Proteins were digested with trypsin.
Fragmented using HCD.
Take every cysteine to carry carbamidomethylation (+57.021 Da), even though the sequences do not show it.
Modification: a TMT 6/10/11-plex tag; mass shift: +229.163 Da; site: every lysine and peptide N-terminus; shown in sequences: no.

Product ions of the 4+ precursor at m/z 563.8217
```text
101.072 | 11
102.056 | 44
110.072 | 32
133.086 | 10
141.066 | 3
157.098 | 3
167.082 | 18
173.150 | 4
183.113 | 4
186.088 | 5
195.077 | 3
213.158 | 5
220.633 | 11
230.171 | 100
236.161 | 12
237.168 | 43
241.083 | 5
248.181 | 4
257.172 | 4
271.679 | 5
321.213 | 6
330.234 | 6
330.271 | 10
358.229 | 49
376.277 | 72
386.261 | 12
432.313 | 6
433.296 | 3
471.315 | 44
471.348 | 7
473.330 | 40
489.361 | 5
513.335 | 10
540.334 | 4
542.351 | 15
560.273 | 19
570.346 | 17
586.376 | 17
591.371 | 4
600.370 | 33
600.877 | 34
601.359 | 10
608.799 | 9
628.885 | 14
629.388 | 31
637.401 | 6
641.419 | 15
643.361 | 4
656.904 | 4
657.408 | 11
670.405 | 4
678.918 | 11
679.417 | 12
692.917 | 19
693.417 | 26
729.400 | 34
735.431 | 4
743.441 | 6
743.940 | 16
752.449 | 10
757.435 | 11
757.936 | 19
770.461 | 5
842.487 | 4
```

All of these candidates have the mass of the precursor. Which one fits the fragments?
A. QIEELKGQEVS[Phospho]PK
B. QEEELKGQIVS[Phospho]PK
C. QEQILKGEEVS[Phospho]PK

Final answer: A, QIEELKGQEVS[Phospho]PK. Matched b and y ion counts: 11 for A, 5 for B and 6 for C.

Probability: 99%
Assigned peaks: y1 (376.28), y2 (473.33), y2^2 (237.17), b1 (358.23), b2 (471.32), b4 (729.40), b5 (842.49), b6^2 (600.37), b7^2 (628.89), b8^2 (692.92), b9^2 (757.44), y3-H3PO4 (542.35), y3-H3PO4^2 (271.68), y4-H3PO4 (641.42), y4-H3PO4^2 (321.21), y5-H3PO4 (770.46), y8-H3PO4^2 (656.90), b6-H2O^2 (591.37), a1 (330.23), GQ internal (186.09), LK internal (471.35), Imm-Q (101.07), Imm-E (102.06), cleaved tag (230.17), b8^2 iso1 (693.42), b9^2 iso1 (757.94)